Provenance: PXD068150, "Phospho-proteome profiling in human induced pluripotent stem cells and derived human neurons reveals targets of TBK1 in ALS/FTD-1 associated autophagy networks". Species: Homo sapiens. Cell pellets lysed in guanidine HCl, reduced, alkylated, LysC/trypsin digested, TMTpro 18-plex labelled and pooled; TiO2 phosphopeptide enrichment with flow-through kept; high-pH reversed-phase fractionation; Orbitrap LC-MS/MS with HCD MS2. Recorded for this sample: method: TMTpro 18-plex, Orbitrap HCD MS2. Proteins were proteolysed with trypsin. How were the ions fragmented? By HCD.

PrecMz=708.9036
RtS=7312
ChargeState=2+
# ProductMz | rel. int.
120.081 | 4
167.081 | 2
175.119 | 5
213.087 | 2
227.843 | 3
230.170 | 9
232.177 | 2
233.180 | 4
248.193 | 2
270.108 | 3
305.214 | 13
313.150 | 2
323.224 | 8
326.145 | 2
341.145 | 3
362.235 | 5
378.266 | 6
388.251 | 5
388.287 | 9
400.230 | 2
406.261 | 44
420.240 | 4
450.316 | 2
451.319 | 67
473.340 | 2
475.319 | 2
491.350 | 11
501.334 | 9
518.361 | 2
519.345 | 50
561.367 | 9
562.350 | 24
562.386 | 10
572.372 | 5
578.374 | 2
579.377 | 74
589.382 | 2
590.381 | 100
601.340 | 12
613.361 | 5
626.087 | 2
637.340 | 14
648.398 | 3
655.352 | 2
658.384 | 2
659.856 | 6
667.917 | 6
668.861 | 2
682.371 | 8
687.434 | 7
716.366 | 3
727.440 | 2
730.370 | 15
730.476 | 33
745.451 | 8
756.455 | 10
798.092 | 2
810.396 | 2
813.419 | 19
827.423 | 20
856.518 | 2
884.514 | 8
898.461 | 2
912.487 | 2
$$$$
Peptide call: (tmtpro)-TIAPC(triox)QK(tmtpro) (0.90)
Molecular formula: C48[13C]14H107N11[15N]4O19S
Precursor mass error: -0.9 ppm
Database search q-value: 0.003
Protein match: Stress-70 protein, mitochondrial (HSPA9, P38646)
Protein's organism: Homo sapiens
Neutral mass: 1415.793 Da
Labelled peaks:
m/z 305.214: whole tag
m/z 378.266: a1
m/z 406.261: b1
m/z 451.319: y1
m/z 491.350: a2
m/z 501.334: b2-H2O
m/z 519.345: b2
m/z 561.367: y2-H2O
m/z 562.350: y2-NH3
m/z 562.386: a3
m/z 572.372: b3-H2O
m/z 579.377: y2
m/z 590.381: b3
m/z 687.434: b4
m/z 730.370: y3
m/z 810.396: y4-NH3
m/z 827.423: y4
m/z 898.461: y5